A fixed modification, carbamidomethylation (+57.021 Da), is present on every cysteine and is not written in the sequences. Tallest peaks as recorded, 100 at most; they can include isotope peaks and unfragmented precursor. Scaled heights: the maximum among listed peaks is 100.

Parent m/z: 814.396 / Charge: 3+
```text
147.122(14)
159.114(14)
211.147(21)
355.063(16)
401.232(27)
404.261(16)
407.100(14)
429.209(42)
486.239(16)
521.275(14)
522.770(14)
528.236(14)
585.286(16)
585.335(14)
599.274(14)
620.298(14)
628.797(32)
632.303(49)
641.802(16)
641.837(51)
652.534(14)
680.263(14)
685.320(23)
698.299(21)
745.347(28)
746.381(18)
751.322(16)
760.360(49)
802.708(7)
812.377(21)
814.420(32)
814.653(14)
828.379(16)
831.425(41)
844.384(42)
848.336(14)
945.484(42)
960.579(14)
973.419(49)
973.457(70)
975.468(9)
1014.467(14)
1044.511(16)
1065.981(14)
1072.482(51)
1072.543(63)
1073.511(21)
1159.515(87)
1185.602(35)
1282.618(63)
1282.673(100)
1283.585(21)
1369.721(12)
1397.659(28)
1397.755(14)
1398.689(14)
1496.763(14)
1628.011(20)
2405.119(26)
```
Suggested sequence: QAFVGEGAANVDPLVEVCYAGFK - 0.99
Modified residues: only the fixed ones
Elemental formula: C110H165N27O34S
Theoretical neutral mass: 2440.1733 Da
Matched intensity: 52%
Cleavages seen: 12 of 22
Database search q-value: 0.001
Source protein: C2 domain-containing protein (T265_08582, A0A074ZD10)
Residues: 227-249
Organism: Opisthorchis viverrini
Measured neutral mass: 2440.166 Da
Residues whose order the peaks leave open: Q1-E6, G7-A8, Y19-K23
Peaks accounted for:
585.286 → y5
745.347 → y6
844.384 → y7
973.457 → y8
1072.543 → y9
1185.602 → y10
1282.673 → y11
641.837 → y11²⁺
1397.659 → y12
1496.763 → y13
632.303 → b6
760.360 → b8
831.425 → b9
945.484 → b10
1044.511 → b11
1159.515 → b12
1369.721 → b14
528.236 → y9-NH3²⁺
429.209 → b4-NH3
486.239 → b5-NH3
211.147 → internal PL

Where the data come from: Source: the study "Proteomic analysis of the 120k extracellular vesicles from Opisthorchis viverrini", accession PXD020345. The sample analysed here came from Opisthorchis viverrini. Experimental condition: material: 120k extracellular vesicles from adult worm excretory/secretory products; medium: RPMI 1640 with 1% glucose; extract: intravesicular cargo proteins (sonication release); fraction: gel slice 1. Proteins were subjected to digestion with trypsin. Measurements were performed with TripleTOF 6600 as the instrument.